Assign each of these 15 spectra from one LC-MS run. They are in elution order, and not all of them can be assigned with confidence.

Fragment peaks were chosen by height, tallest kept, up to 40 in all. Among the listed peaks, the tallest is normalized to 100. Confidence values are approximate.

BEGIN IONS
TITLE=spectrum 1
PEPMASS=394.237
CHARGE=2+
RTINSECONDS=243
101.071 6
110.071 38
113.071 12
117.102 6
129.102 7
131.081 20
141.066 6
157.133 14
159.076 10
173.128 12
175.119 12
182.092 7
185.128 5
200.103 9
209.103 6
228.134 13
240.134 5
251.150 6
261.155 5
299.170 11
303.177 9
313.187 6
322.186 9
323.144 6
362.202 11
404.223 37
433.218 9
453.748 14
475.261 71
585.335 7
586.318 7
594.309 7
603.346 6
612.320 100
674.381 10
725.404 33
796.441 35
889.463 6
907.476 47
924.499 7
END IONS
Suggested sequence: LAQITNK [high, 90%]
Modified residues: none
Neutral mass: 786.459 Da
Peak assignments:
- y2 +NK, 261.16
- y3 +T, 362.20
- y5 +QI, 603.35
- y6 +A, 674.38
- b2 +LA, 185.13
- b3 +Q, 313.19
- y1-H2O, 129.10
- y5-H2O, 585.34
- y5-NH3, 586.32
- a2, 157.13
- imm(Q), 101.07

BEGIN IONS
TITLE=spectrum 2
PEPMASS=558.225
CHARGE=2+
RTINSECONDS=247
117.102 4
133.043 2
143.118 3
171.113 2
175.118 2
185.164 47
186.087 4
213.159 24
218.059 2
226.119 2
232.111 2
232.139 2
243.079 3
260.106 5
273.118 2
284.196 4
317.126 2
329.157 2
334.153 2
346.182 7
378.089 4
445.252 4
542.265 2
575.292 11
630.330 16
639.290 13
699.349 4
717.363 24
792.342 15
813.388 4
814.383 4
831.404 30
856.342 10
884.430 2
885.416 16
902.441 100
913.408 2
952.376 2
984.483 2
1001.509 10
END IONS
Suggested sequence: VC[Carbamidomethyl]GC[Carbamidomethyl]PYGM[Oxidation]R [high, 90%]
Modified residues: carbamidomethylation on C2, carbamidomethylation on C4 and oxidation on M8
Neutral mass: 1114.435 Da
Peak assignments:
- y1 +R, 175.12
- y5, 639.29
- y7 +GC[Carbamidomethyl], 856.34
- b2 +VC[Carbamidomethyl], 260.11
- b3 +G, 317.13
- y5-CH4SO, 575.29
- y7-CH4SO, 792.34
- y8-CH4SO, 952.38
- a2, 232.11
- imm(C(cam)), 133.04

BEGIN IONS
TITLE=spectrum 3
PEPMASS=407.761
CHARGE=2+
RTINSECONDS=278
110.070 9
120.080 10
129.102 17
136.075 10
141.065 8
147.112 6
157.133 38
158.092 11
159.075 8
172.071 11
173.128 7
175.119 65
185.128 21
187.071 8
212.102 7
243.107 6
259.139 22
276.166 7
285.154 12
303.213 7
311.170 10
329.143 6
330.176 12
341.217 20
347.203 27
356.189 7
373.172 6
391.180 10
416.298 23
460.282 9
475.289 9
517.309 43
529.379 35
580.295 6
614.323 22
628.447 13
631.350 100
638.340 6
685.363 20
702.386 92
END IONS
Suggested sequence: ADVILRK [low, 55%]; or EGVIKIR [very low, 25%]; or ADVLIRK [very low, 5%]
Neutral mass: 813.507 Da
Peak assignments (top candidate):
- y1 +K, 147.11
- y2 +R, 303.21
- y3 +L, 416.30
- y4 +I, 529.38
- y5 +V, 628.45
- b2 +AD, 187.07
- y1-H2O, 129.10
- a2, 159.08

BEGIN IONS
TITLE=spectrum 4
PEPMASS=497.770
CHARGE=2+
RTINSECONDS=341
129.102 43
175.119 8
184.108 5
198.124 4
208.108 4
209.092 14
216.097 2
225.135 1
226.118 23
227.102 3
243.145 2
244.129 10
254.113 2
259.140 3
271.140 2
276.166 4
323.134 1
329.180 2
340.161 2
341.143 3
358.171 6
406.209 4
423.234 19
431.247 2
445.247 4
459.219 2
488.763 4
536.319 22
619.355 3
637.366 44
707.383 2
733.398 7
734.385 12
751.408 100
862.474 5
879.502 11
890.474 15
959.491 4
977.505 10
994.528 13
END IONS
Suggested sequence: DKNTLFTR [very high, 99%]
Modified residues: none
Neutral mass: 993.525 Da
Peak assignments:
- y1 +R, 175.12
- y2 +T, 276.17
- y3 +F, 423.23
- y4 +L, 536.32
- y5 +T, 637.37
- y6 +N, 751.41
- y7 +K, 879.50
- b2 +DK, 244.13
- b3 +N, 358.17
- b4 +T, 459.22
- y2-NH3, 259.14
- y3-NH3, 406.21
- y5-H2O, 619.36
- y6-H2O, 733.40
- y6-NH3, 734.39
- y7-NH3, 862.47
- y7-H2O^2+, 431.25
- b2-H2O, 226.12
- b2-NH3, 227.10
- b3-H2O, 340.16
- b3-NH3, 341.14
- parent-H2O^2+, 488.76
- parent, 994.53
- internal-NT, 216.10
- internal-KN, 243.15
- internal-NTL, 329.18

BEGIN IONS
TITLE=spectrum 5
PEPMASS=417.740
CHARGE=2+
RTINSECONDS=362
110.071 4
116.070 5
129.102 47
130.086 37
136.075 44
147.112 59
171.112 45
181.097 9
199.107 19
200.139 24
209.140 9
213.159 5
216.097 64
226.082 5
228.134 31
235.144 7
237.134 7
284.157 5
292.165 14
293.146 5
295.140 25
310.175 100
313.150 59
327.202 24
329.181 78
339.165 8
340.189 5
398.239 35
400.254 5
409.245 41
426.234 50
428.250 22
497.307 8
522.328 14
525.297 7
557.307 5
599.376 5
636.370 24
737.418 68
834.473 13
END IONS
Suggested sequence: LGGVTPYK [very high, 99%]
Modified residues: none
Neutral mass: 833.465 Da
Peak assignments:
- y1 +K, 147.11
- y2 +Y, 310.18
- b2 +LG, 171.11
- b3 +G, 228.13
- b4 +V, 327.20
- b5 +T, 428.25
- b6 +P, 525.30
- y1-H2O, 129.10
- y1-NH3, 130.09
- y2-H2O, 292.17
- y2-NH3, 293.15
- a3, 200.14
- a5, 400.25
- a6, 497.31
- parent, 834.47
- imm(Y), 136.08

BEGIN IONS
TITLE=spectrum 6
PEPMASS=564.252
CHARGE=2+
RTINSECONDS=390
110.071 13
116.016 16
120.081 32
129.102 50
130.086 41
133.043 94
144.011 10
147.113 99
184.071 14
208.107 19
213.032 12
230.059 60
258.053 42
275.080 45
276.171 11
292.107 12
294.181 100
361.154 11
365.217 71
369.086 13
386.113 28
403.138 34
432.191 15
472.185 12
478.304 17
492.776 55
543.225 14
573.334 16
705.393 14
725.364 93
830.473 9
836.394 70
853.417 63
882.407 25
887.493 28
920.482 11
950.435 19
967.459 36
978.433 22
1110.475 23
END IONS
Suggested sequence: C[Carbamidomethyl]NQC[Carbamidomethyl]SLAFK [very high, 99%]
Modified residues: carbamidomethylation on C1 and carbamidomethylation on C4
Neutral mass: 1126.489 Da
Peak assignments:
- y1 +K, 147.11
- y2 +F, 294.18
- y3 +A, 365.22
- y4 +L, 478.30
- y6 +C[Carbamidomethyl]S, 725.36
- y7 +Q, 853.42
- y8 +N, 967.46
- b2 +C[Carbamidomethyl]N, 275.08
- b3 +Q, 403.14
- y1-H2O, 129.10
- y1-NH3, 130.09
- y2-H2O, 276.17
- y7-NH3, 836.39
- y8-NH3, 950.44
- b2-NH3, 258.05
- b3-NH3, 386.11
- a1, 133.04
- internal-C[Carbamidomethyl]SL, 361.15
- internal-C[Carbamidomethyl]SLA, 432.19
- imm(F), 120.08

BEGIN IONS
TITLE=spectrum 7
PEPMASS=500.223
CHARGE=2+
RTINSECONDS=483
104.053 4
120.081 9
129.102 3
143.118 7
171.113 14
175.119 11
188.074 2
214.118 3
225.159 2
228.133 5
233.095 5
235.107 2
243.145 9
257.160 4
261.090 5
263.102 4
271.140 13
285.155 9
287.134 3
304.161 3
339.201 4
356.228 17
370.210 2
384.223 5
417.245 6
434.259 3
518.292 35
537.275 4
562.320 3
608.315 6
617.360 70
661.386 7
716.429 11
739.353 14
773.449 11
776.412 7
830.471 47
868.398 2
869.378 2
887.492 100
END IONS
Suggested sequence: MEMAFNTR [high, 90%]
Modified residues: none
Neutral mass: 998.431 Da
Peak assignments:
- y1 +R, 175.12
- y4 +FNT, 537.28
- y5 +A, 608.32
- y6 +M, 739.35
- y7 +E, 868.40
- b2 +ME, 261.09
- a2, 233.10
- imm(M), 104.05
- imm(F), 120.08

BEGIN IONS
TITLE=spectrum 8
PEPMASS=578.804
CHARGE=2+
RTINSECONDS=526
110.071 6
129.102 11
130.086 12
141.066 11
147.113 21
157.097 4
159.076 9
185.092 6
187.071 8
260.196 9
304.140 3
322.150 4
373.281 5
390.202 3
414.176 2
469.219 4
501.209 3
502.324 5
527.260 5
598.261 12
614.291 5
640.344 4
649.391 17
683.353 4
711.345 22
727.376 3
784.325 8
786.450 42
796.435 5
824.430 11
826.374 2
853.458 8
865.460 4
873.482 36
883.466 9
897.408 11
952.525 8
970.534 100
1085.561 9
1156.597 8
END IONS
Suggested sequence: ADPSHFELLK [very high, 99%]
Modified residues: none
Neutral mass: 1155.593 Da
Peak assignments:
- y1 +K, 147.11
- y2 +L, 260.20
- y3 +L, 373.28
- y4 +E, 502.32
- y5 +F, 649.39
- y6 +H, 786.45
- y7 +S, 873.48
- y8 +P, 970.53
- y9 +D, 1085.56
- b2 +AD, 187.07
- b7, 784.33
- b8 +L, 897.41
- y1-H2O, 129.10
- y1-NH3, 130.09
- y8-H2O, 952.53
- a2, 159.08
- parent, 1156.60
- internal-PS-CO, 157.10
- internal-PS, 185.09
- internal-PSH-H2O, 304.14
- internal-PSH, 322.15
- internal-FEL, 390.20
- internal-HFE, 414.18
- internal-PSHF, 469.22
- internal-SHFE, 501.21
- internal-HFEL, 527.26
- internal-PSHFE, 598.26
- internal-PSHFEL, 711.35
- imm(H), 110.07

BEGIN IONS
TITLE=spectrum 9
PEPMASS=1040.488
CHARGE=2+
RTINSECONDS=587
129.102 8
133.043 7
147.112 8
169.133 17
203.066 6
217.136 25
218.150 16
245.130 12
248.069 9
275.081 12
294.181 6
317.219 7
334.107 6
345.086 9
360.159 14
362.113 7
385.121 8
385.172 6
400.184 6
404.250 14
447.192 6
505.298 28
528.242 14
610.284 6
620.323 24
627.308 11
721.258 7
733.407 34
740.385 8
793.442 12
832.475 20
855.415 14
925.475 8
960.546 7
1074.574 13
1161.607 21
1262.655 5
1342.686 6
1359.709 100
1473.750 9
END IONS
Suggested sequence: IMDSC[Carbamidomethyl]NPTSNQVLDTSVAK [very high, 99%]
Modified residues: carbamidomethylation on C5
Neutral mass: 2078.961 Da
Peak assignments:
- y1 +K, 147.11
- y2 +A, 218.15
- y3 +V, 317.22
- y4 +S, 404.25
- y5 +T, 505.30
- y6 +D, 620.32
- y7 +L, 733.41
- y8 +V, 832.48
- y10 +NQ, 1074.57
- y11 +S, 1161.61
- y12 +T, 1262.66
- y13 +P, 1359.71
- y14 +N, 1473.75
- b2 +IM, 245.13
- b3 +D, 360.16
- b4 +S, 447.19
- b6 +C[Carbamidomethyl]N, 721.26
- y1-H2O, 129.10
- y13-NH3, 1342.69
- a2, 217.14
- internal-DS, 203.07
- internal-SC[Carbamidomethyl], 248.07
- internal-C[Carbamidomethyl]N, 275.08
- internal-MDS, 334.11
- internal-SC[Carbamidomethyl]N, 362.11
- internal-NPTS, 400.18
- internal-PTSNQ, 528.24
- internal-PTSNQV, 627.31
- imm(C(cam)), 133.04

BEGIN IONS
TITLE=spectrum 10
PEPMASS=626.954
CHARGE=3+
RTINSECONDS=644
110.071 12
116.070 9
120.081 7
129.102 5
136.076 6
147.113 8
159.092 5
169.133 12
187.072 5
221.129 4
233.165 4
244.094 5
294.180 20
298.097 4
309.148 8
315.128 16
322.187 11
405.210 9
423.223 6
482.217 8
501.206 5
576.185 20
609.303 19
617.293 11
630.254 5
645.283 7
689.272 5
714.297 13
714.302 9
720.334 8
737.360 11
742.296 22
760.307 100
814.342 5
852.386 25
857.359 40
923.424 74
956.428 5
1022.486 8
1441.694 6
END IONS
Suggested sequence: ALHC[Carbamidomethyl]YDPVADQWEFK [very high, 99%]
Modified residues: carbamidomethylation on C4
Neutral mass: 1877.840 Da
Peak assignments:
- y1 +K, 147.11
- y2 +F, 294.18
- y3 +E, 423.22
- y4 +W, 609.30
- y5 +Q, 737.36
- y6 +D, 852.39
- y7 +A, 923.42
- y8 +V, 1022.49
- b3 +ALH, 322.19
- b4 +C[Carbamidomethyl], 482.22
- b5 +Y, 645.28
- b6 +D, 760.31
- b7 +P, 857.36
- b8 +V, 956.43
- y1-H2O, 129.10
- y3-H2O, 405.21
- y5-NH3, 720.33
- b6-H2O, 742.30
- internal-AD, 187.07
- internal-DQ, 244.09
- internal-HC[Carbamidomethyl], 298.10
- internal-ADQ, 315.13
- internal-ADQW, 501.21
- internal-HC[Carbamidomethyl]YD, 576.19
- imm(H), 110.07
- imm(F), 120.08
- imm(Y), 136.08
- imm(W), 159.09

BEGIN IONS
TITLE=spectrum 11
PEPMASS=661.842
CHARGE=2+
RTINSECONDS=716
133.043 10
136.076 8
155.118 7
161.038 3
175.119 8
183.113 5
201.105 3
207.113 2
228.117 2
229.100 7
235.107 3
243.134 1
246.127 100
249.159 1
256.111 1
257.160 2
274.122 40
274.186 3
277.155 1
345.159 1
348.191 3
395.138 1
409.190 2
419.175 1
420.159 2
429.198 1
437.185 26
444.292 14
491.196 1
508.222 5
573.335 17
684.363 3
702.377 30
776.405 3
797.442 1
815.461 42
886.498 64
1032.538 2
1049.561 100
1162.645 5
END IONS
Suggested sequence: C[Carbamidomethyl]LYALEEGIVR [very high, 99%]
Modified residues: carbamidomethylation on C1
Neutral mass: 1321.669 Da
Peak assignments:
- y1 +R, 175.12
- y2 +V, 274.19
- y4 +GI, 444.29
- y5 +E, 573.34
- y6 +E, 702.38
- y7 +L, 815.46
- y8 +A, 886.50
- y9 +Y, 1049.56
- y10 +L, 1162.65
- b2 +C[Carbamidomethyl]L, 274.12
- b3 +Y, 437.19
- b4 +A, 508.22
- y2-NH3, 257.16
- y6-H2O, 684.36
- y9-NH3, 1032.54
- b2-H2O, 256.11
- b3-H2O, 419.18
- a1, 133.04
- a2, 246.13
- a3, 409.19
- internal-YA-CO, 207.11
- internal-YA, 235.11
- internal-LE, 243.13
- internal-LY-CO, 249.16
- internal-LY, 277.16
- internal-LYA, 348.19
- internal-LEEG, 429.20
- imm(Y), 136.08

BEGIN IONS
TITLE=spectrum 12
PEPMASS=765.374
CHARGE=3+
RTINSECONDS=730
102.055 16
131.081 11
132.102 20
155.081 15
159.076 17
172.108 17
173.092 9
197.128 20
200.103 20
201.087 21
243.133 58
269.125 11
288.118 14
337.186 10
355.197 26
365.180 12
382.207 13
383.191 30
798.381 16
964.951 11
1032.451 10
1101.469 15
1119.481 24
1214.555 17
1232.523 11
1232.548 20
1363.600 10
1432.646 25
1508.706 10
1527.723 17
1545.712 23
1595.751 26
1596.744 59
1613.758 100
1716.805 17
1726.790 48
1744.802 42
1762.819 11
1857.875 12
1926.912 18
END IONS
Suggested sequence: QASLLGDANIHGHTESMISAEL [low, 60%]
Neutral mass: 2293.100 Da
Peak assignments:
- y1 +L, 132.10
- b2 +QA, 200.10
- b17, 1762.82
- y2-H2O, 243.13
- b3-H2O, 269.13
- b4-H2O, 382.21
- b4-NH3, 383.19
- b15-NH3, 1527.72
- b16-H2O, 1613.76
- b17-H2O, 1744.80
- b18-H2O, 1857.88
- a2, 172.11
- internal-SAE, 288.12
- imm(E), 102.06

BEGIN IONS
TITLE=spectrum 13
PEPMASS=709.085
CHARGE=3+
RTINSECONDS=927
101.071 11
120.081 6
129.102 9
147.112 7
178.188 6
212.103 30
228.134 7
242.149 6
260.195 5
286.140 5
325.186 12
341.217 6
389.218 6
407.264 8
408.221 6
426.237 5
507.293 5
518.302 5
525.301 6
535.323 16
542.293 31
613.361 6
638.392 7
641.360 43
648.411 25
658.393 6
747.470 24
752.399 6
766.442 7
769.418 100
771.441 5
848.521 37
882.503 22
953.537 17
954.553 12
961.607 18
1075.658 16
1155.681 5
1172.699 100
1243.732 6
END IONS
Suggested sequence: KQDGLVQIAPNLTVIQFIK [very high, 99%]
Modified residues: none
Neutral mass: 2124.233 Da
Peak assignments:
- y1 +K, 147.11
- y2 +I, 260.20
- y3 +F, 407.26
- y4 +Q, 535.32
- y5 +I, 648.41
- y6 +V, 747.47
- y7 +T, 848.52
- y8 +L, 961.61
- y9 +N, 1075.66
- y10 +P, 1172.70
- y11 +A, 1243.73
- b5, 542.29
- b6 +V, 641.36
- b7 +Q, 769.42
- b8 +I, 882.50
- b9 +A, 953.54
- y1-H2O, 129.10
- y4-NH3, 518.30
- y10-NH3, 1155.68
- y11-H2O^2+, 613.36
- b2-H2O^2+, 120.08
- b7-NH3, 752.40
- internal-PN, 212.10
- internal-VQ, 228.13
- internal-QI, 242.15
- internal-DGL, 286.14
- internal-PNL, 325.19
- internal-LVQ, 341.22
- internal-IQF, 389.22
- internal-PNLT, 426.24
- internal-PNLTV, 525.30
- imm(Q), 101.07

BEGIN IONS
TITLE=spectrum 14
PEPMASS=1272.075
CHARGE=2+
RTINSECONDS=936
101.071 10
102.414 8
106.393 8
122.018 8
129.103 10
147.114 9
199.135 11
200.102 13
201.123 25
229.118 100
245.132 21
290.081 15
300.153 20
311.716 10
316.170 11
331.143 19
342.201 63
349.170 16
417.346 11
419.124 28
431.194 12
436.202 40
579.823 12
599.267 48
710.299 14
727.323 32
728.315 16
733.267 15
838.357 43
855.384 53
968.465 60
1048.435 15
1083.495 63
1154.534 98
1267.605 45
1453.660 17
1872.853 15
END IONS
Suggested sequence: VEIMAQC[Carbamidomethyl]EEWIADIQQYSSDK [very high, 99%]
Modified residues: carbamidomethylation on C7
Neutral mass: 2542.135 Da
Peak assignments:
- y1 +K, 147.11
- y3 +SD, 349.17
- y4 +S, 436.20
- y5 +Y, 599.27
- y6 +Q, 727.32
- y7 +Q, 855.38
- y8 +I, 968.47
- y9 +D, 1083.50
- y10 +A, 1154.53
- y11 +I, 1267.61
- b2 +VE, 229.12
- b3 +I, 342.20
- y1-H2O, 129.10
- y6-NH3, 710.30
- y7-NH3, 838.36
- a2, 201.12
- internal-AQ, 200.10
- internal-IM, 245.13
- internal-C[Carbamidomethyl]E, 290.08
- internal-IAD, 300.15
- internal-IMA, 316.17
- internal-MAQ, 331.14
- internal-C[Carbamidomethyl]EE, 419.12
- imm(Q), 101.07

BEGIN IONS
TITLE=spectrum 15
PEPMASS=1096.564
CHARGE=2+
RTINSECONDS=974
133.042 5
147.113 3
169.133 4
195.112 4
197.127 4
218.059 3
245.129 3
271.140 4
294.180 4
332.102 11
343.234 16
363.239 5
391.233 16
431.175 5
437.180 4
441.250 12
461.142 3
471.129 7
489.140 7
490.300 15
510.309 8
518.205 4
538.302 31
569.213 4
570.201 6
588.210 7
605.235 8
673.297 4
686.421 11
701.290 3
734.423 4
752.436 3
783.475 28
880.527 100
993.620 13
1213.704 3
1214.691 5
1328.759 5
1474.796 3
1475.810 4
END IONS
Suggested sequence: SSC[Carbamidomethyl]GNVLFNGYLPPPVFPVK [very high, 99%]
Modified residues: carbamidomethylation on C3
Neutral mass: 2191.113 Da
Peak assignments:
- y1 +K, 147.11
- y3 +PV, 343.23
- y4 +F, 490.30
- y6 +PV, 686.42
- y7 +P, 783.48
- y8 +P, 880.53
- y9 +L, 993.62
- y11 +GY, 1213.70
- y13 +FN, 1474.80
- b6, 605.24
- b5-NH3, 489.14
- b6-NH3, 588.21
- b7-NH3, 701.29
- internal-PV-CO, 169.13
- internal-PP, 195.11
- internal-PV, 197.13
- internal-C[Carbamidomethyl]G, 218.06
- internal-FP, 245.13
- internal-GNV, 271.14
- internal-PPV, 294.18
- internal-C[Carbamidomethyl]GN, 332.10
- internal-PPPV, 391.23
- internal-PPVF, 441.25
- internal-PPPVF, 538.30
- imm(C(cam)), 133.04
- y13 isotope, 1475.81

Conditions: Enzyme used for proteolysis: trypsin. MS used: Orbitrap Fusion Lumos.